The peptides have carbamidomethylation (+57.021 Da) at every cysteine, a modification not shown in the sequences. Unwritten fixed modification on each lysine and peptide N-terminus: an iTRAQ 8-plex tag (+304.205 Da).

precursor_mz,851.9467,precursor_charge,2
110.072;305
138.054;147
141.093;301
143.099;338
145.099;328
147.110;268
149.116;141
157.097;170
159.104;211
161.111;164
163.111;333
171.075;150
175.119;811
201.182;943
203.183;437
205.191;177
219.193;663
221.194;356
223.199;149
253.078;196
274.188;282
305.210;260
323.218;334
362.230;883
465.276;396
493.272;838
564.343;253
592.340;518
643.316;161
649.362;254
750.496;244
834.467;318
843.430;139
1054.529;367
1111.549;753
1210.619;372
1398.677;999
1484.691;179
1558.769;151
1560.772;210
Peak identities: 175.119 [y1 +R], 643.316 [y6], 1054.529 [y11], 1111.549 [y12 +G], 1210.619 [y13 +V], 362.230 [b1 +G], 493.272 [b2 +M], 592.340 [b3 +V], 649.362 [b4 +G], 465.276 [a2], 564.343 [a3], 843.430 [p-17(2+)]
Plausible peptides:
1. GMVGPSGGLGPQGER - high, 90%
Mods: only the fixed ones; Order taken from the database: P5-L9, G10-E14

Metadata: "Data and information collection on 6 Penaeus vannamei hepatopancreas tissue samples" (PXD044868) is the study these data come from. Species: Penaeus vannamei. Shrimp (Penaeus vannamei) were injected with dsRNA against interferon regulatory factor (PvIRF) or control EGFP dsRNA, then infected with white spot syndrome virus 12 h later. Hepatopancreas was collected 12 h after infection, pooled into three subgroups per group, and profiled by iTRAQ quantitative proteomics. Sample conditions: material: hepatopancreas; treatment: white spot syndrome virus infection; time: 12 h post infection. enzyme=trypsin. MS/MS acquired on Q Exactive HF.